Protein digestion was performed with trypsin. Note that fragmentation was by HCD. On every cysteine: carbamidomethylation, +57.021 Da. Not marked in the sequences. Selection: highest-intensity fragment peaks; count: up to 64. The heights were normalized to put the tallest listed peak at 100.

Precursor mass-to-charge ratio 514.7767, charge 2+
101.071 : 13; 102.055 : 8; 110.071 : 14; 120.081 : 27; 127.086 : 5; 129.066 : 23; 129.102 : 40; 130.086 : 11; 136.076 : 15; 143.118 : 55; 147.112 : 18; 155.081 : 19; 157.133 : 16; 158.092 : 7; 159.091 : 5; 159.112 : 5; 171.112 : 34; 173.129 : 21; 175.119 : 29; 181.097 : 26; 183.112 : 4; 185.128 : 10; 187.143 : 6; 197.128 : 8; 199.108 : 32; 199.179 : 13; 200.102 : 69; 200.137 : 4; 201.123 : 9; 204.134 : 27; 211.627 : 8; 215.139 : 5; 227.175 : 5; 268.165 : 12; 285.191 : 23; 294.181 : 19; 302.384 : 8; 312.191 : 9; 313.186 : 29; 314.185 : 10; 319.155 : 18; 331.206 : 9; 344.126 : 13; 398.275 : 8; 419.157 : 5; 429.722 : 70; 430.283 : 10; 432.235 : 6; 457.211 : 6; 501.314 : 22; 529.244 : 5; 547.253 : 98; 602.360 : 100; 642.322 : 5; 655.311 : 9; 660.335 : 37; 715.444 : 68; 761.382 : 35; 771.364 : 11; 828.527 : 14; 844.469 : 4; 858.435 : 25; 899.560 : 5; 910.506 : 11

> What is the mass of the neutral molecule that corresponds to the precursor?
1027.539 Da. Working: subtract the proton mass 1.00728 from the m/z, then multiply by 2.

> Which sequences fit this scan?
- GIPTLPMN[Deamidated]GK [0.98]

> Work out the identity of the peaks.
147.112 y1, 204.134 y2, 547.253 y5, 660.335 y6, 761.382 y7, 858.435 y8, 429.722 y8(2+), 171.112 b2, 268.165 b3, 129.102 y1-H2O, 130.086 y1-NH3, 143.118 a2, 294.181 IPT-H2O internal, 312.191 IPT internal, 344.126 PMN[Deamidated] internal, 457.211 LPMN[Deamidated] internal, 655.311 PTLPMN[Deamidated] internal

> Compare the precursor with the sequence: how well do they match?
Expected m/z 514.7759; deviation +1.6 ppm.

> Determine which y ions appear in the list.
y1, y2, y5, y6, y7 and y8.

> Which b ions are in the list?
b2 and b3.

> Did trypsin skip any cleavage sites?
Missed sites: 0.